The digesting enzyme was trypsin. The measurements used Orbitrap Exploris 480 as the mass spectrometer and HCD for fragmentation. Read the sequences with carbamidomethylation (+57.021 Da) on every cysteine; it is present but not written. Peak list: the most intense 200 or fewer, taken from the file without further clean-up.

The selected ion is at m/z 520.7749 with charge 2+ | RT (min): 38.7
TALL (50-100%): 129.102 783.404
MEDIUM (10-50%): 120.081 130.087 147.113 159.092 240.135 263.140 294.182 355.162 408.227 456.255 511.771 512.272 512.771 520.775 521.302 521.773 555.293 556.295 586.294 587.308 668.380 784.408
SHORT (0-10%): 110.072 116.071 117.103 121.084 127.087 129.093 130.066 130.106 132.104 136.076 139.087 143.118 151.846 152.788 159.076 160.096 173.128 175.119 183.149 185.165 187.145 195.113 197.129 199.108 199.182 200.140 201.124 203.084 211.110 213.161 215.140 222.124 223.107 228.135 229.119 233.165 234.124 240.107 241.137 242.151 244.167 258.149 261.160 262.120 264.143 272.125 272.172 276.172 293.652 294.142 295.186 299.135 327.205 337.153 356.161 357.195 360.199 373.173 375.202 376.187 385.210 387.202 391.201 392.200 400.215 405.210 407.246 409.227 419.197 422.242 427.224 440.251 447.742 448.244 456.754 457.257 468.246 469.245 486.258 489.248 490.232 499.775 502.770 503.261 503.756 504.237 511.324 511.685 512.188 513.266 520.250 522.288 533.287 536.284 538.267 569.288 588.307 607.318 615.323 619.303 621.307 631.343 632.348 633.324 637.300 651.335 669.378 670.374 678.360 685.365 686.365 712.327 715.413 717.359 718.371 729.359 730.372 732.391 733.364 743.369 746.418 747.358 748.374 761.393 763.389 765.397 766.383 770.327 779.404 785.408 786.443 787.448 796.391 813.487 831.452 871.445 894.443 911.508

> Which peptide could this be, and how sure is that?
EKDLFNFK
Est. probability: 99%
Runners-up: none found

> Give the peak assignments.
147.113 y1 +K; 294.182 y2 +F; 408.227 y3 +N; 555.293 y4 +F; 668.380 y5 +L; 783.404 y6 +D; 911.508 y7 +K; 456.255 y7 2+; 258.149 b2 +EK; 373.173 b3 +D; 486.258 b4 +L; 633.324 b5 +F; 747.358 b6 +N; 894.443 b7 +F; 129.102 y1-H2O; 130.087 y1-NH3; 276.172 y2-H2O; 391.201 y3-NH3; 538.267 y4-NH3; 765.397 y6-H2O; 766.383 y6-NH3; 447.742 y7-NH3 2+; 240.135 b2-H2O; 355.162 b3-H2O; 468.246 b4-H2O; 615.323 b5-H2O; 729.359 b6-H2O; 511.771 p-H2O 2+; 520.775 p 2+; 201.124 int. DL-CO; 229.119 int. DL; 233.165 int. LF-CO; 234.124 int. FN-CO; 261.160 int. LF; 262.120 int. FN; 375.202 int. LFN; 376.187 int. DLF; 490.232 int. DLFN; 120.081 imm(F); 121.084 imm(F) 13C; 130.106 y1-H2O 13C; 241.137 b2-H2O 13C; 295.186 y2 13C; 409.227 y3 13C; 456.754 y7 2+ 13C; 457.257 y7 2+ 13C2; 469.245 b4-H2O 13C; 512.272 p-H2O 2+ 13C; 512.771 p-H2O 2+ 13C2; 556.295 y4 13C; 669.378 y5 13C; 784.408 y6 13C; 785.408 y6 13C2